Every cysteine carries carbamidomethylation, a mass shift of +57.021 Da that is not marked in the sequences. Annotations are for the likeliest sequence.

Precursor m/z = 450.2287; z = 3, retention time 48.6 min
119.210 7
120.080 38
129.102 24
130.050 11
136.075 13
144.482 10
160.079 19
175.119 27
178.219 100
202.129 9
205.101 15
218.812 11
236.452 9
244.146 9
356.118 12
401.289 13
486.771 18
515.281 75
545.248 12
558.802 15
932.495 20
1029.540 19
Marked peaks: 175.119 = y(1) +R; 401.289 = y(3) +LI; 932.495 = y(6) +CEK[GG]; 1029.540 = y(7) +P; 515.281 = y(7)^2+; 558.802 = y(8)^2+ +S; 205.101 = a(2)
Suggested sequence: MTSPCEK[GG]LIR [99%]
Modified residues: a diglycine remnant of ubiquitin on K7; Share of listed intensity explained: 38%; Bonds covered: 5 of 9; From protein: Ecotropic viral integration site 5 protein homolog (EVI5, O60447); Location: 194-203; Neutral mass: 1347.664 Da; Residues the ladder does not order: M1-T2, C5-K7

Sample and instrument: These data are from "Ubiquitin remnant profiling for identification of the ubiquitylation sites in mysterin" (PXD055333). Organism of origin: Homo sapiens. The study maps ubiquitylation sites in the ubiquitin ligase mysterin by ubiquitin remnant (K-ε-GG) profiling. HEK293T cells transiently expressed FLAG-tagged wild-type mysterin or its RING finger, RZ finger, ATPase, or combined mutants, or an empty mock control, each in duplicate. Sample details: strain: HEK293T; material: cells; genotype: mysterin RING finger mutant (H4014N) overexpression; extract: K-ε-GG ubiquitin remnant peptide enrichment. The proteins had been digested by trypsin. Run on Orbitrap Fusion Lumos, fragmented with HCD.